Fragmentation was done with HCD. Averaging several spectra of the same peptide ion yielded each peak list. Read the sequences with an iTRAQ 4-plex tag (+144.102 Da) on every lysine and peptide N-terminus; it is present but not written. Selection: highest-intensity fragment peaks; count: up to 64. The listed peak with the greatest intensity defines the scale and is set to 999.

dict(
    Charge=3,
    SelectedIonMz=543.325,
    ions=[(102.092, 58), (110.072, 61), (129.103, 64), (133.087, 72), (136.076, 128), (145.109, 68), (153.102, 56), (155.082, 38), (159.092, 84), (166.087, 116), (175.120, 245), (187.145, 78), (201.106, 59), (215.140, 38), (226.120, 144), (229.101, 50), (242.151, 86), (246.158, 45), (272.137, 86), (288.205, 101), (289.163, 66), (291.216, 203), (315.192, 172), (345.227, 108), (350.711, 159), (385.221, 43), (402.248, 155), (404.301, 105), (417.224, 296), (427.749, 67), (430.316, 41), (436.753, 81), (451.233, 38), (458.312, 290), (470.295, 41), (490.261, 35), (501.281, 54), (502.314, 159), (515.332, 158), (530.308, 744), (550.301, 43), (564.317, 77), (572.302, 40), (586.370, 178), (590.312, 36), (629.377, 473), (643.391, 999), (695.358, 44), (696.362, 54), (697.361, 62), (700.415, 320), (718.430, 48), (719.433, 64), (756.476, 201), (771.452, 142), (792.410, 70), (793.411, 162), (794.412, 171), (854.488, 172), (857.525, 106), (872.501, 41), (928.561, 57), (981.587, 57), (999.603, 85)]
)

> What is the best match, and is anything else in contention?
SANLVAATLGAILNR
Chance of being right: 99%

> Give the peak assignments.
145.109 cleaved tag; 175.120 y1; 187.145 internal-TL-CO; 215.140 internal-TL; 242.151 internal-VAA; 272.137 y2-NH3; 289.163 y2; 385.221 y3-NH3; 402.248 y3; 417.224 b3; 502.314 a4; 515.332 y4; 530.308 b4; 586.370 y5; 629.377 b5; 643.391 y6; 700.415 b6; 756.476 y7; 771.452 b7; 854.488 b8-H2O; 857.525 y8; 872.501 b8; 928.561 y9; 981.587 y10-H2O; 999.603 y10

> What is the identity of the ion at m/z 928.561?
The peak at m/z 928.561 comes from y9, that is, the last 9 residues (ATLGAILNR), charge 1+.

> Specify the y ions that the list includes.
y1, y2, y3, y4, y5, y6, y7, y8, y9 and y10.

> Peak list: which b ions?
b3, b4, b5, b6, b7 and b8.